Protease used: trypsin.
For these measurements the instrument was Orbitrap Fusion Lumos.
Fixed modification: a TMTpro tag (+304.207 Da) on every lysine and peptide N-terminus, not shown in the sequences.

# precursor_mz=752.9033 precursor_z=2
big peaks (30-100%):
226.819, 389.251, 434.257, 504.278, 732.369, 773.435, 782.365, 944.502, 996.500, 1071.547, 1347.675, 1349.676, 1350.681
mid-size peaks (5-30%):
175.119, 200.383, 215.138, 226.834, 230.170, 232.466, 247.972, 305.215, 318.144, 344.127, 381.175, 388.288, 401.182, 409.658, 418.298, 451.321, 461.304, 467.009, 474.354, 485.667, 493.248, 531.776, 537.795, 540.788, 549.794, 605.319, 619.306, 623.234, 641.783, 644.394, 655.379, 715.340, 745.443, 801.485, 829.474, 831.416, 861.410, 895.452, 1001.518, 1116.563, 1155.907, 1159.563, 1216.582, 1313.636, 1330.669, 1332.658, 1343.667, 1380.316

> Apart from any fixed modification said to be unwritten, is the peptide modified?
Yes, it is modified: deamidation on Q1.

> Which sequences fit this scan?
Q[Deamidated]PLEPMDITR
Match probability: 0.99

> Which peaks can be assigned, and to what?
175.119 (y(1)); 305.215 (cleaved tag); 344.127 (int PMD); 389.251 (y(3)); 434.257 (b(1)); 504.278 (y(4)); 644.394 (b(3)); 715.340 (y(6)-NH3); 732.369 (y(6)); 745.443 (a(4)); 773.435 (b(4)); 861.410 (y(7)); 1001.518 (b(6)); 1071.547 (y(9)); 1116.563 (b(7))

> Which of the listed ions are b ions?
b1, b3, b4, b6 and b7.

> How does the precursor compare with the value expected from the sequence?
Expected m/z 752.9037; deviation -0.5 ppm.

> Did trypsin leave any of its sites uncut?
Zero missed sites.

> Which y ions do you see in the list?
y1, y3, y4, y6, y7 and y9.